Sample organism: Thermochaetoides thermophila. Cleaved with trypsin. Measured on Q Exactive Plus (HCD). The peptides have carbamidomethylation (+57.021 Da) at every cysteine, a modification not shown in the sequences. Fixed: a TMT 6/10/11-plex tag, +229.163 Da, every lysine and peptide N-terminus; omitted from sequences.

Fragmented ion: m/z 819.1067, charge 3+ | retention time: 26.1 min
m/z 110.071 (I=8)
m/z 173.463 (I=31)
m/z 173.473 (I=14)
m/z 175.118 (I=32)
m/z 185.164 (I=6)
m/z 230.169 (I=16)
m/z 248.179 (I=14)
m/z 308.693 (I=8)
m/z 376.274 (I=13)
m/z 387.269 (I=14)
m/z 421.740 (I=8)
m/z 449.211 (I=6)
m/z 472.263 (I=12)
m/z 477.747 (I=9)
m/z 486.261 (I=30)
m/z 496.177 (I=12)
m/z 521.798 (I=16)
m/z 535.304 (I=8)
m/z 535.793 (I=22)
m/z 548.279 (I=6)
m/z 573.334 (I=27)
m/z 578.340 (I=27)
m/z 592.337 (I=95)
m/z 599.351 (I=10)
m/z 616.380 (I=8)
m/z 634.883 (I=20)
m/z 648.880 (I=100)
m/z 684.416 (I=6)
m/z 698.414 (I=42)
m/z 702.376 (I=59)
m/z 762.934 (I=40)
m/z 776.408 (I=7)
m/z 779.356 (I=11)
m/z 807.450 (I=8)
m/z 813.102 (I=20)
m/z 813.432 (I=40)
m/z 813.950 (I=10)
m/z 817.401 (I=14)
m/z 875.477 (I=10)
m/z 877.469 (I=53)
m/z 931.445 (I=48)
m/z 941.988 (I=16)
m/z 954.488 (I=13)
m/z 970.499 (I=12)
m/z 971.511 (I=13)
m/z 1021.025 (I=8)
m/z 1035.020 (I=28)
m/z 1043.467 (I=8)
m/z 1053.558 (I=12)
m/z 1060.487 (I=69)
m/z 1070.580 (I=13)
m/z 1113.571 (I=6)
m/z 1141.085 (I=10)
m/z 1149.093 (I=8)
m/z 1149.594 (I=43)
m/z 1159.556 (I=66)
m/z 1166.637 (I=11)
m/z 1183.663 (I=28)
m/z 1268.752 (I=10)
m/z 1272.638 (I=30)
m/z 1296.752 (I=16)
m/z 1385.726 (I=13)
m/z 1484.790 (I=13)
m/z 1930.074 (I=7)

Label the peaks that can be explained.
175.118 is y1 +R | 387.269 is y3 +IV | 573.334 is y5 +GE | 702.376 is y6 +E | 817.401 is y7 +D | 931.445 is y8 +N | 1060.487 is y9 +E | 1159.556 is y10 +V | 1272.638 is y11 +I | 1385.726 is y12 +L | 1484.790 is y13 +V | 616.380 is b3 +MVR | 308.693 is b3^2+ | 421.740 is b5^2+ +PE | 971.511 is b6 +E | 486.261 is b6^2+ | 1070.580 is b7 +V | 535.793 is b7^2+ | 1183.663 is b8 +L | 592.337 is b8^2+ | 1296.752 is b9 +I | 648.880 is b9^2+ | 698.414 is b10^2+ +V | 762.934 is b11^2+ +E | 877.469 is b13^2+ +ND | 941.988 is b14^2+ +E | 970.499 is b15^2+ +G | 1035.020 is b16^2+ +E | 1043.467 is y9-17 | 599.351 is b3-17 | 954.488 is b6-17 | 477.747 is b6-17^2+ | 1053.558 is b7-17 | 1166.637 is b8-17 | 1268.752 is a9 | 813.102 is prec-18^3+ | 813.432 is prec-17^3+ | 230.169 is intact tag

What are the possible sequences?
MVRPEEVLIVENDEGEIVR
ID confidence: firm, 99%
Competing matches: none

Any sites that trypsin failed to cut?
No site was missed.

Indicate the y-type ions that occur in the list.
y1, y3, y5, y6, y7, y8, y9, y10, y11, y12 and y13.

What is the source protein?
Exportin-1 C-terminal domain-containing protein (CTHT_0002400, G0RZB7, Chaetomium thermophilum), residues 387 to 405.